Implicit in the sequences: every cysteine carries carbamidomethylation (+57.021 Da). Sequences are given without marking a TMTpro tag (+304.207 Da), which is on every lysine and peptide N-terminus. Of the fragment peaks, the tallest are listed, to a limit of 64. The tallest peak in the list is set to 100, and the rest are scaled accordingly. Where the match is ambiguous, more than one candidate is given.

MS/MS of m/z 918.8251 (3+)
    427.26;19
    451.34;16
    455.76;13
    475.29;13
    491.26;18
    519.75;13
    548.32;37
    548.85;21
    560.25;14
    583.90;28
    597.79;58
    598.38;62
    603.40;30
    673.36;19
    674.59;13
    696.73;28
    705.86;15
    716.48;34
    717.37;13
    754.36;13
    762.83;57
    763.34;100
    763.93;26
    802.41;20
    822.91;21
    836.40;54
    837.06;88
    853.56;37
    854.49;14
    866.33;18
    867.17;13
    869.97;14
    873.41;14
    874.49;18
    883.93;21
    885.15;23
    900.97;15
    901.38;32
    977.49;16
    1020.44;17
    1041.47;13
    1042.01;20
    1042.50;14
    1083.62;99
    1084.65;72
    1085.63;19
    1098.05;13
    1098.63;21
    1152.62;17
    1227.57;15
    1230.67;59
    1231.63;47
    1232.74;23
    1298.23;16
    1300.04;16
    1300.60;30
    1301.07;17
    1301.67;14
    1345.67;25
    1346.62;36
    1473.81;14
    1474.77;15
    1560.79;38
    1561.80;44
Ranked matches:
1) AVQLHGAGGVSQDFPLAELWAGAR, probability 0.99
Formula: C118[13C]7H193N33[15N]2O35 | Calculated monoisotopic mass: 2753.4574 Da | Precursor mass error: -1.4 ppm | Explained intensity: 57% | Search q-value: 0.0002 | Protein: Butyryl-CoA dehydrogenase (KY5_1549, A0A291Q503) | Taxon: Streptomyces formicae | Stretches of unproven order: A1-V2, W20-R24
Fragment annotation: y5+ = 560.25, y6+ = 673.36, y7+ = 802.41, y8+ = 873.41, y10+ = 1083.62, y11+ = 1230.67, y12+ = 1345.67, y13+ = 1473.81, y14+ = 1560.79, b2+ = 475.29, b3+ = 603.40, b4+ = 716.48, b5+ = 853.56, b5++ = 427.26, b6++ = 455.76, b7++ = 491.26, b8++ = 519.75, b9++ = 548.32, b10++ = 597.79, b12++ = 705.86, b13++ = 763.34, b14++ = 836.40, b15++ = 885.15, b17++ = 977.49, b18++ = 1042.01, b19++ = 1098.05, b4+ 13C = 717.37, b5+ 13C = 854.49, y10+ 13C = 1084.65, y11+ 13C = 1231.63, y13+ 13C = 1474.77, y14+ 13C = 1561.80

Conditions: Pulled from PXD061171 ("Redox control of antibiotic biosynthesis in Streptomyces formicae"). Species: Streptomyces formicae. Sample conditions: material: whole-cell biomass; medium: SFM agar; time: 5 days growth. Protein cleavage by trypsin. The instrument in this experiment was Orbitrap Eclipse; ions were fragmented by CID. Expect fragment mass errors of up to 0.5 m/z.